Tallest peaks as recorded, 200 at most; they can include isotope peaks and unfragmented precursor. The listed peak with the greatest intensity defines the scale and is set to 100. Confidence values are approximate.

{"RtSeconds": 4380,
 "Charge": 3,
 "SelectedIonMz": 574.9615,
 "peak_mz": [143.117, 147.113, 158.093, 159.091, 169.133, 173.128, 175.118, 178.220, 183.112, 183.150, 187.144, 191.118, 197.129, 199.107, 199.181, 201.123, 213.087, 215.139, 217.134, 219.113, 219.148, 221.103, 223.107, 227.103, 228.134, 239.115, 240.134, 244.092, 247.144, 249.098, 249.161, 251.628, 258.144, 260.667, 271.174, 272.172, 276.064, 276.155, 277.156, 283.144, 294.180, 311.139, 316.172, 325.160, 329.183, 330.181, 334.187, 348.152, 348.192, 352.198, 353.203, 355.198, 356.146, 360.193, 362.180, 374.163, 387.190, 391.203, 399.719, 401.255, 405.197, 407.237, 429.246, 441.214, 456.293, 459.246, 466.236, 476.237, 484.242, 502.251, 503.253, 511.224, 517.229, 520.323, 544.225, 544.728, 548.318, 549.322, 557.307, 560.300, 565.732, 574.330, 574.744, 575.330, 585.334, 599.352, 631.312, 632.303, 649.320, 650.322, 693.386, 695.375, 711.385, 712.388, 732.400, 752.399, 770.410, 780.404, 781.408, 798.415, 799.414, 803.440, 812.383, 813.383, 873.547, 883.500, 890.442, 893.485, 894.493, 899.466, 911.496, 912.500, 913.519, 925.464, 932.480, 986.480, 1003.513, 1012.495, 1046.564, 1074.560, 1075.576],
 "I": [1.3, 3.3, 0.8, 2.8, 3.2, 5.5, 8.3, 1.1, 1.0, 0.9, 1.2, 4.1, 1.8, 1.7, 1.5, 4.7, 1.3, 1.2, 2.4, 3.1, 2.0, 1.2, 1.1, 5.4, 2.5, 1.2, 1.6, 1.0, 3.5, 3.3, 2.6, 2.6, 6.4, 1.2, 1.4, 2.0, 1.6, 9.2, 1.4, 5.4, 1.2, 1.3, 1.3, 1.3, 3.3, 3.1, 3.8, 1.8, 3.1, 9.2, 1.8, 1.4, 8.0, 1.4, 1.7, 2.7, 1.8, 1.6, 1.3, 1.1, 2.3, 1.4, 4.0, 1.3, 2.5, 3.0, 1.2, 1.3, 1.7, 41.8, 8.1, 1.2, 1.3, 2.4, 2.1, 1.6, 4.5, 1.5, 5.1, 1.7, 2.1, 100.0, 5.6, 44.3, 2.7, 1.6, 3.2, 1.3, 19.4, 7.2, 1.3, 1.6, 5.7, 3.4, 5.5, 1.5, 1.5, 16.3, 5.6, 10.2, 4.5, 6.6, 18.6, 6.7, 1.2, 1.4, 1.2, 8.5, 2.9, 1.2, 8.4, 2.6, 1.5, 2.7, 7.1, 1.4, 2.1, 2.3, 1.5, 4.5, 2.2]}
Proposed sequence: ITHPVYSLYFPEEK
P(correct): 99%
Not ruled out: n/a
Modifications: none; Monoisotopic mass: 1721.8665 Da; Mass error: -2.2 ppm; Cleavages seen: 11 of 13; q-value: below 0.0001; Protein match: Translocation protein SEC63 homolog (SEC63, Q9UGP8); Organism: Homo sapiens; Precursor neutral mass: 1721.863 Da
What each peak is: y1 = 147.113; SL-CO internal = 173.128; SL-H2O internal = 183.112; a2 = 187.144; b2-H2O = 197.129; PE-CO internal = 199.107; SL internal = 201.123; b2 = 215.139; TH-H2O internal = 221.103; PE internal = 227.103; TH internal = 239.115; LY-CO internal = 249.161; y4^2+ = 251.628; y2-H2O = 258.144; y2 = 276.155; LY internal = 277.156; YF-CO internal = 283.144; YF internal = 311.139; y5^2+ = 325.160; b3-H2O = 334.187; b3 = 352.198; b3 13C = 353.203; PEE internal = 356.146; PVY internal = 360.193; y3-H2O = 387.190; y3 = 405.197; y4-H2O = 484.242; y4 = 502.251; y4 13C = 503.253; a5 = 520.323; b5 = 548.318; b5 13C = 549.322; y5-H2O = 631.312; y5 = 649.320; y5 13C = 650.322; b6 = 711.385; b6 13C = 712.388; b7-H2O = 780.404; b7-H2O 13C = 781.408; b7 = 798.415; b7 13C = 799.414; y6 = 812.383; y6 13C = 813.383; a8 = 883.500; b8-H2O = 893.485; b8-H2O 13C = 894.493; b8 = 911.496; b8 13C = 912.500; y7 = 925.464; y8 = 1012.495; a9 = 1046.564; b9 = 1074.560

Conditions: Sampled organism(s): Homo sapiens. Enzymatic digestion was performed using trypsin. MS instrument: Orbitrap Fusion Lumos.